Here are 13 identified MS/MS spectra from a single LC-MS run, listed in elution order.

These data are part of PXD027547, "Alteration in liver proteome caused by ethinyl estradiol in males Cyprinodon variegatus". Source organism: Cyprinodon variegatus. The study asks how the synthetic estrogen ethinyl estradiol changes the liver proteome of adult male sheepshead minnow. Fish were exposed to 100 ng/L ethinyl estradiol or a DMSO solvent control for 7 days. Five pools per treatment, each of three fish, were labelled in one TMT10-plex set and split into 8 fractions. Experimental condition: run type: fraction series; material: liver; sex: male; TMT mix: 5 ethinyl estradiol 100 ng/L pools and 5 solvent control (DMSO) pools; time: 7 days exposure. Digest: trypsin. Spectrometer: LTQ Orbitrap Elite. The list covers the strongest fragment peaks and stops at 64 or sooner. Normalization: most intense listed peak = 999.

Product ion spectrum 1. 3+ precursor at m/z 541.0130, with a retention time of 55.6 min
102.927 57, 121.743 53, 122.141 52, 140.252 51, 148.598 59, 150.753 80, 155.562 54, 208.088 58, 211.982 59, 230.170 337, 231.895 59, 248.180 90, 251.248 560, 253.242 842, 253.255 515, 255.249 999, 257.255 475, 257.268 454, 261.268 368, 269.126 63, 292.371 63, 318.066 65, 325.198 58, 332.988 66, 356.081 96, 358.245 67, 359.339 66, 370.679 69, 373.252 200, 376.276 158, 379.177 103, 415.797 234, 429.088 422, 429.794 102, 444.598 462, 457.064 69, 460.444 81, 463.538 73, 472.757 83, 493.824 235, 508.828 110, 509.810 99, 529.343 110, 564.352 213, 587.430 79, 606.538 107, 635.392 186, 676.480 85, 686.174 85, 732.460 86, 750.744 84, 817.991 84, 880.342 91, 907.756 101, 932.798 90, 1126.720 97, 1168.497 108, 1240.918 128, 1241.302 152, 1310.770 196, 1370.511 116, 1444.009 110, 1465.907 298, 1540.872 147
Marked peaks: y1 376.276, y3 564.352, y4 635.392, b1 587.430, b3^2 373.252, b4^2 429.794, b5^2 493.824, b6^2 529.343, intact tag 230.170
Candidate: (+229.16)-K(+229.16)TGIQASTK(+229.16) (prob. 90%)

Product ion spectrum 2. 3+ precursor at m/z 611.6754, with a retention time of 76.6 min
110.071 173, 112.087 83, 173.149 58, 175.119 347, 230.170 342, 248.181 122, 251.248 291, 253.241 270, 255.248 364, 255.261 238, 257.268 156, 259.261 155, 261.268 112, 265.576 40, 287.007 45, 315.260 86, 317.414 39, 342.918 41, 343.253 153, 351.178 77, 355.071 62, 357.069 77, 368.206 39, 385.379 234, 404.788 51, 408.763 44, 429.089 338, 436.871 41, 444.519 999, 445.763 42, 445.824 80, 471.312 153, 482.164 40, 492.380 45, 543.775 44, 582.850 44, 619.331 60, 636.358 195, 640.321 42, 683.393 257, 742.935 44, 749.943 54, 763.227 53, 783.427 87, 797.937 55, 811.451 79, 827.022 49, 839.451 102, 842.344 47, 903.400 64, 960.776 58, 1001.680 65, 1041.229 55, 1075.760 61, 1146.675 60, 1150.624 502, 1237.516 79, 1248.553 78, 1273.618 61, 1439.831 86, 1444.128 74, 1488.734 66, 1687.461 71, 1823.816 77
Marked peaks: y1 175.119, y6 636.358, y7 783.427, y10 1150.624, b1 343.253, b2 471.312, b4 683.393, y6-NH3 619.331, a1 315.260, int PNR 368.206, immonium H 110.071, immonium R-NH3 112.087, intact tag 230.170
Candidate: (+229.16)-LQPDPNRFPGGIHR (prob. 90%)

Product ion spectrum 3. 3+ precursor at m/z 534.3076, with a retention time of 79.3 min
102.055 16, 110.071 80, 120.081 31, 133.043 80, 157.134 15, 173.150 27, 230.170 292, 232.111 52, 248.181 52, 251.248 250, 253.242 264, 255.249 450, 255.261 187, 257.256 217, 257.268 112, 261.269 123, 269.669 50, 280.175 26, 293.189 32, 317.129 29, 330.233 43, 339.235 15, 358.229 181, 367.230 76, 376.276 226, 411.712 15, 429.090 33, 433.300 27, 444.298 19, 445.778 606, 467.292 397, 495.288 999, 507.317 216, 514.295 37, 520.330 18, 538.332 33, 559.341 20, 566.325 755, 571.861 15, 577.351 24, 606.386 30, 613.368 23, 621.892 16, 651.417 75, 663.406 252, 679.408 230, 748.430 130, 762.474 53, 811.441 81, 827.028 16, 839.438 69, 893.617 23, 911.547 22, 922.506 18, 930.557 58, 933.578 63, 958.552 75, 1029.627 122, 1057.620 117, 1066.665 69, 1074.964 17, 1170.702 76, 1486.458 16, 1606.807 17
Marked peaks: y1 376.276, y2 507.317, y3 606.386, y4 663.406, y5 762.474, y6 922.506, b1 358.229, b2 495.288, b3 566.325, b4 679.408, b5 839.438, b5-NH3^2 411.712, a1 330.233, a2 467.292, a3 538.332, a4 651.417, a5 811.441, int C(+57.02)VG 317.129, immonium H 110.071, immonium C(cam) 133.043, intact tag 230.170
Candidate: (+229.16)-QHALC(+57.02)VGVMK(+229.16) (prob. 99%)

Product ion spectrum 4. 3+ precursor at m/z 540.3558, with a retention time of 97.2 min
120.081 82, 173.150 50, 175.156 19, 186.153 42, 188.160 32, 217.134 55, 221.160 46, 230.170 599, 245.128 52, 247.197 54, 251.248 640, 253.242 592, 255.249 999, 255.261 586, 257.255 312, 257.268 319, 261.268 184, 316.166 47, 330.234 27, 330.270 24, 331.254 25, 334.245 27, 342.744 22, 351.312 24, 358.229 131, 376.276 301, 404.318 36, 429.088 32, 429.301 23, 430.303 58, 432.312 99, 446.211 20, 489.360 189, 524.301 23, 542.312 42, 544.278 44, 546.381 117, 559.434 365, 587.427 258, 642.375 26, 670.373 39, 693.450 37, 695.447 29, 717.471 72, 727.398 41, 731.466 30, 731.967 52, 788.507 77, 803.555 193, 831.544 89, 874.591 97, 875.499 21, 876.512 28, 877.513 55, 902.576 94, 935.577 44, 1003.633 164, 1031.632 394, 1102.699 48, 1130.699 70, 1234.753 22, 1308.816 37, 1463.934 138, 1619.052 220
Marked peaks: y1 376.276, y2 489.360, y4 717.471, y5 788.507, y6 935.577, b1 587.427, b2^2 342.744, b3 831.544, b5 1031.632, b6 1130.699, a1 559.434, a3 803.555, a5 1003.633, a6 1102.699, precursor 1619.052, int PFA 316.166, int PFAEV 544.278, immonium F 120.081, intact tag 230.170
Candidate: (+229.16)-K(+229.16)PFAEVIK(+229.16) (prob. 99%)

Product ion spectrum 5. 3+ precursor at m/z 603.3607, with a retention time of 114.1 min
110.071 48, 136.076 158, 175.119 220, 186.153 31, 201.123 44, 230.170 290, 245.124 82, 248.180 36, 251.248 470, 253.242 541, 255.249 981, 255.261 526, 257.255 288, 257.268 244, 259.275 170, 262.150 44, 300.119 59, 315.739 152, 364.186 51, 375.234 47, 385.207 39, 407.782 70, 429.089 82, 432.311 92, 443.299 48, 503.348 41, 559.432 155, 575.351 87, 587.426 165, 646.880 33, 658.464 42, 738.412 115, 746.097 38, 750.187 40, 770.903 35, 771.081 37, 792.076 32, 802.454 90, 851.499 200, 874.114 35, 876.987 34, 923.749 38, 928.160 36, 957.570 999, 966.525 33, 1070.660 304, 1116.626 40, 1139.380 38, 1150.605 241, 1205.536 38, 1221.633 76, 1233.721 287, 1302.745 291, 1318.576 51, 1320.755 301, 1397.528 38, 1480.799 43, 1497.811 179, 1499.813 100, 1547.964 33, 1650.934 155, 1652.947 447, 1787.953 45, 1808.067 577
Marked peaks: y1 175.119, y2 262.150, y3 375.234, y5 575.351, y6 738.412, y7 851.499, y8 966.525, y10 1150.605, y11 1221.633, b1 587.426, b2 658.464, b5 957.570, b6 1070.660, b7 1233.721, b8 1320.755, y2-NH3 245.124, b8-H2O 1302.745, a1 559.432, precursor 1808.067, int PSD 300.119, int LYS 364.186, immonium Y 136.076, intact tag 230.170
Candidate: (+229.16)-K(+229.16)APSDLYSIISR (prob. 99%)

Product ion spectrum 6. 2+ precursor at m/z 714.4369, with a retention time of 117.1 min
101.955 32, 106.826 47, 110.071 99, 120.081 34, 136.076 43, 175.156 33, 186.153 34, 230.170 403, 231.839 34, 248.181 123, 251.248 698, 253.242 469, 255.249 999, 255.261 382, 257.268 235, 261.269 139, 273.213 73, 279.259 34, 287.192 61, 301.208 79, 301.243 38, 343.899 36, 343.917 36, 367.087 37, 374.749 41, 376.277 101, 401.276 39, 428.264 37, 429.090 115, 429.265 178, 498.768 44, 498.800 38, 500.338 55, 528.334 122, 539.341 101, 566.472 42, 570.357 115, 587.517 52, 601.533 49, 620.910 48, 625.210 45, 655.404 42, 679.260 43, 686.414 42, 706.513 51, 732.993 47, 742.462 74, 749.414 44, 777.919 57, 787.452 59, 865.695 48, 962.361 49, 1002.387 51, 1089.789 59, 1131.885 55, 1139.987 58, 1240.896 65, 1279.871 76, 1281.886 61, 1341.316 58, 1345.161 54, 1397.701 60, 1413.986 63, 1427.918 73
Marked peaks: y1 376.277, y2 539.341, y3 686.414, y4 787.452, b1 301.208, b2 429.265, b3 528.334, b5 742.462, a1 273.213, a2 401.276, a3 500.338, immonium F 120.081, immonium Y 136.076, intact tag 230.170
Candidate: (+229.16)-AQVITFYK(+229.16) (prob. 90%)

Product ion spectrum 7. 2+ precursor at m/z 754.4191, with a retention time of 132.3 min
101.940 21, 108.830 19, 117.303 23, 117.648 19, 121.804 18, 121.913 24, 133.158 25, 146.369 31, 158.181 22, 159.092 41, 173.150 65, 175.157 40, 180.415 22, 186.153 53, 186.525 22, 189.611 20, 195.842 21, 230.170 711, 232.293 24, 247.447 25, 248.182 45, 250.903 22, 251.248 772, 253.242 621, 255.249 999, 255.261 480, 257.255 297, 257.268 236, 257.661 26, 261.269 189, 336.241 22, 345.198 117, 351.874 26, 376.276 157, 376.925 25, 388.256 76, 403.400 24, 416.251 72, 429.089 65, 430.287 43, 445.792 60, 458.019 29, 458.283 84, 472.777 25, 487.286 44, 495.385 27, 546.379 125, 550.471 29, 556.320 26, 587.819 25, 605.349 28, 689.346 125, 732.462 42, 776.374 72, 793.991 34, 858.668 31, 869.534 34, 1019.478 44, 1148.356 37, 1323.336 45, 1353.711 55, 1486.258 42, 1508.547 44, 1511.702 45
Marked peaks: y1 376.276, y3 546.379, y4 732.462, b1 416.251, b2 487.286, b4 689.346, b5 776.374, b7 1019.478, a1 388.256, immonium W 159.092, intact tag 230.170
Candidate: (+229.16)-WASDSWGLK(+229.16) (prob. 90%)

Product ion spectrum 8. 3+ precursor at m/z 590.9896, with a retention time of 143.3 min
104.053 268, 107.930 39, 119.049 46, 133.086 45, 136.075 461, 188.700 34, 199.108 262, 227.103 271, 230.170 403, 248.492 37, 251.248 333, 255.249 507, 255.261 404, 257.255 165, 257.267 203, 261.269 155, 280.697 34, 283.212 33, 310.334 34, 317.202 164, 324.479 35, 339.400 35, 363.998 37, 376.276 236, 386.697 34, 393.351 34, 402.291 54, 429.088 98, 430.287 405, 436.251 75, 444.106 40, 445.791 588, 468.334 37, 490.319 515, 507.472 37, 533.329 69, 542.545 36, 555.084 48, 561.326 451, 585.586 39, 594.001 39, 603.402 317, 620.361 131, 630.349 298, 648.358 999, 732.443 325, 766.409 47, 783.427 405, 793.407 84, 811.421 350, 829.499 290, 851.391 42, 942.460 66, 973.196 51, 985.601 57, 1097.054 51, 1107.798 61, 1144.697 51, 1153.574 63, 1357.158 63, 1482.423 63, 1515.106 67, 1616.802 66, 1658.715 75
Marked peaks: y1 376.276, y2 490.319, y3 603.402, y4 732.443, y5 829.499, b1 317.202, b2 430.287, b3 561.326, b4 648.358, b5 811.421, b6 942.460, b4-H2O 630.349, b5-H2O 793.407, a2 402.291, a3 533.329, a4 620.361, a5 783.427, int PE-CO 199.108, int PE 227.103, immonium M 104.053, immonium Y 136.075, intact tag 230.170
Candidate: (+229.16)-SIMSYMPEINK(+229.16) (prob. 99%)

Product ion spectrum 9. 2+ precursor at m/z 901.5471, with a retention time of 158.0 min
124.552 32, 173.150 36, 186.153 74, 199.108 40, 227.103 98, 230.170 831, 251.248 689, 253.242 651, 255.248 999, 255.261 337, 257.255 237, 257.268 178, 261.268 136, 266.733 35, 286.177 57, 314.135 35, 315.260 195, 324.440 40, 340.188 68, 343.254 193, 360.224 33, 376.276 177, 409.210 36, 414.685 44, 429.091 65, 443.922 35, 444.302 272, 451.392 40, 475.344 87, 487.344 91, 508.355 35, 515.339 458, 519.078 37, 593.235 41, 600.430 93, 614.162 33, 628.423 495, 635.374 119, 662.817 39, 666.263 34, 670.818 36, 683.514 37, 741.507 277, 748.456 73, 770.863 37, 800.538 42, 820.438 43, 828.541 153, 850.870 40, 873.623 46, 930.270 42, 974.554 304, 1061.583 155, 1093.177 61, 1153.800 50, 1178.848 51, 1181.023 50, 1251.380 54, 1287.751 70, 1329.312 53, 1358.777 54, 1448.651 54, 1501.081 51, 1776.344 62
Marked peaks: y1 376.276, y2 475.344, y3 635.374, y4 748.456, y6 974.554, y7 1061.583, y9 1287.751, b1 343.254, b2 444.302, b3 515.339, b4 628.423, b5 741.507, b6 828.541, a1 315.260, a3 487.344, a4 600.430, a6 800.538, int TAL 286.177, int SPE 314.135, int PEL 340.188, intact tag 230.170
Candidate: (+229.16)-ITALLSPELC(+57.02)VK(+229.16) (prob. 99%)

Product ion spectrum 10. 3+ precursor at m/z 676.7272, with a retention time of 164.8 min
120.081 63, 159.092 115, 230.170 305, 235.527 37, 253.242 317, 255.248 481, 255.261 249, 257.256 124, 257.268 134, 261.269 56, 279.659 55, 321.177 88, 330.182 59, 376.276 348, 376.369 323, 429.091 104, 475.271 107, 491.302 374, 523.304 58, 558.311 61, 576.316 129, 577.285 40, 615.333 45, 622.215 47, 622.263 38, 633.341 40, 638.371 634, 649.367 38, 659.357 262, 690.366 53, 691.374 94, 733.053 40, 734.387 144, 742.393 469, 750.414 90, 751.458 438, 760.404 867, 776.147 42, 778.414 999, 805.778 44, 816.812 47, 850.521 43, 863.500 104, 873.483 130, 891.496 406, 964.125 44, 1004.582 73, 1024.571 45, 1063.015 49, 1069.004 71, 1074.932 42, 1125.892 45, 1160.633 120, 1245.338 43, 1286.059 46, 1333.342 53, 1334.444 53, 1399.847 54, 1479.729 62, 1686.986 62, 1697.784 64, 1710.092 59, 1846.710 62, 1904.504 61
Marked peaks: y1 376.276, y2 491.302, y3 638.371, y4 751.458, y5 850.521, b3 475.271, b4 576.316, b6 778.414, b7 891.496, b8 1004.582, b4-H2O 558.311, b5-H2O 659.357, b6-H2O 760.404, b7-H2O 873.483, b10-H2O 1160.633, a7 863.500, immonium F 120.081, intact tag 230.170
Candidate: (+229.16)-GTSTTTILSSVLFDK(+229.16) (prob. 99%)

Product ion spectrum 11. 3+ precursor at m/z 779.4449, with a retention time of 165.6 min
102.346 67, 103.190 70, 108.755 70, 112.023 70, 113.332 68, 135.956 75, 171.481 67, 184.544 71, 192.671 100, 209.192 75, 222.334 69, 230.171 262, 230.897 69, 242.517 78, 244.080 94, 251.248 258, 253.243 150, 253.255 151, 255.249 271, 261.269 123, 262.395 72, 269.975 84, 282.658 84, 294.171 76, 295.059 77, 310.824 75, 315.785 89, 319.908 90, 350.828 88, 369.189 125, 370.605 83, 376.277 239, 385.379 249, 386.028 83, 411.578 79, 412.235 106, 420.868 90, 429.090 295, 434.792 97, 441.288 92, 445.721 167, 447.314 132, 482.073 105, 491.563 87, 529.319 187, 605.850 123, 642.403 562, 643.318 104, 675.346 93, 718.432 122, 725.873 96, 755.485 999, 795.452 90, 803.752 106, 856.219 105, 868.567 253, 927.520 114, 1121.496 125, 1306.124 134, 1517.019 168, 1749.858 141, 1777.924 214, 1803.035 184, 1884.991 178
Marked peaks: y1 376.277, y2 447.314, b3 529.319, b4 642.403, b5 755.485, b6 868.567, y5-CH4SO 718.432, y12-H2O^2 725.873, intact tag 230.171
Candidate: (+229.16)-AVELLLASSEIAQSM(+15.99)TAK(+229.16) (prob. 90%)

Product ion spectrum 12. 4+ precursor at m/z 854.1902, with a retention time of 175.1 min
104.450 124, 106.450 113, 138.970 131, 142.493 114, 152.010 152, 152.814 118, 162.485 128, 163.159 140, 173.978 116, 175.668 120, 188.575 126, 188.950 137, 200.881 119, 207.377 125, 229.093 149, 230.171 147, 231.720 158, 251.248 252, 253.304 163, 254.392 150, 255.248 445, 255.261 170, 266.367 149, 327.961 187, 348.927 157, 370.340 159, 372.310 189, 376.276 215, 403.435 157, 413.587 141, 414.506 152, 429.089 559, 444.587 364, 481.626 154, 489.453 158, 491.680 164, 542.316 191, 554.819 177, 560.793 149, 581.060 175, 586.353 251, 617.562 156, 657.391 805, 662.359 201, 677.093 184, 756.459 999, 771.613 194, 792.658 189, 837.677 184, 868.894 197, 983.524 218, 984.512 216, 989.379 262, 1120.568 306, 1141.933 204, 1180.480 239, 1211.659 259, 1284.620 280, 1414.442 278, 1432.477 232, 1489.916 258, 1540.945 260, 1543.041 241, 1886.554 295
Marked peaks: y1 376.276, y6 983.524, y7 1120.568, y7^2 560.793, b3 586.353, b4 657.391, b5 756.459, b10 1211.659, intact tag 230.171
Candidate: (+229.16)-GLWAVVNNAGIAVPSGPC(+57.02)DWHTLDDYK(+229.16) (prob. 90%)

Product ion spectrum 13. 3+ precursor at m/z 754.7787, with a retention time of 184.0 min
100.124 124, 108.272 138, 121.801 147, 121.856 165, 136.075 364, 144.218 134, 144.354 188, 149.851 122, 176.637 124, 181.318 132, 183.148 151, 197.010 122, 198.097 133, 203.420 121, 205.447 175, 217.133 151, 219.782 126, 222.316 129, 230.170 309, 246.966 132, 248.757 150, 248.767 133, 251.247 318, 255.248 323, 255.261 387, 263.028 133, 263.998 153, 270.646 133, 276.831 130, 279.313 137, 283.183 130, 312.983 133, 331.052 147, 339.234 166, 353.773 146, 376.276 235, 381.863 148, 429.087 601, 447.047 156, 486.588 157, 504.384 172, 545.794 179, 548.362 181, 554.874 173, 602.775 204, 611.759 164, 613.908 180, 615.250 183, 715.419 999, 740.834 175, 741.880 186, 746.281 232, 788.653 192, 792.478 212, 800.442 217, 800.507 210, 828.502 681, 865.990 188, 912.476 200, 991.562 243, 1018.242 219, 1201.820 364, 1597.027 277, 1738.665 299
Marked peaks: y1 376.276, y3 548.362, y5 792.478, b5 715.419, b6 828.502, b7 991.562, a6 800.507, immonium Y 136.075, intact tag 230.170
Candidate: (+229.16)-LDLSGIYPPIATPFTAK(+229.16) (prob. 90%)